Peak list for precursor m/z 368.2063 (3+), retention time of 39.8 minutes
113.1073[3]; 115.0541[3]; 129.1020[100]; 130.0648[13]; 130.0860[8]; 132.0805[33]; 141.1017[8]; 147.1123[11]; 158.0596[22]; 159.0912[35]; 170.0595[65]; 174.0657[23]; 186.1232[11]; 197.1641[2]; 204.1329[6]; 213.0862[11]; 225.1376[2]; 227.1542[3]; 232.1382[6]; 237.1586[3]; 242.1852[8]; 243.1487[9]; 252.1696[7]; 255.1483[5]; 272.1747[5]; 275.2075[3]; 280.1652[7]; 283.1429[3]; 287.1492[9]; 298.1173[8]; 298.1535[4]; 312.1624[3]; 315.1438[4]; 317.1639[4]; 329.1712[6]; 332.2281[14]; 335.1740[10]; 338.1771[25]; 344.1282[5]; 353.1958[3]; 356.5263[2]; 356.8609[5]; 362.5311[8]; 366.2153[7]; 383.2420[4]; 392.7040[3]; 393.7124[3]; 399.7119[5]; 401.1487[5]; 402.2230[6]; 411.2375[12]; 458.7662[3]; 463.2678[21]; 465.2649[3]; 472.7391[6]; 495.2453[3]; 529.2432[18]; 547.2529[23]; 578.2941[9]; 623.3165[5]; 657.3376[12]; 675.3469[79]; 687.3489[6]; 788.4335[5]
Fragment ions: y1 at 147.11; y2 at 275.21; y3 at 332.23; y4 at 463.27; y4++ at 232.14; y5 at 578.29; y6 at 675.35; y6++ at 338.18; y7++ at 402.22; y8++ at 458.77; y1-H2O at 129.10; y1-NH3 at 130.09; y6-H2O at 657.34; y6-H2O++ at 329.17; y7-NH3++ at 393.71; b3-NH3 at 411.24; b5-NH3 at 623.32; b5-NH3++ at 312.16; a2 at 272.17; precursor-NH3+++ at 362.53; int(MGK) at 317.16; int(PDM) at 344.13; int(PDMG) at 401.15; int(PDMGK) at 529.24; imm. W at 159.09
Sequence: WLKPDMGKK, probability 99%
Monoisotopic mass: 1101.6005 Da
Explained intensity: 53%
Backbone bonds with an ion: 8 of 8
Source protein: Rabphilin-3A (RPH3A, Q9Y2J0)
Precursor neutral mass: 1101.597 Da

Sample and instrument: Sample source (organism): Homo sapiens. The peptide ions were fragmented by HCD.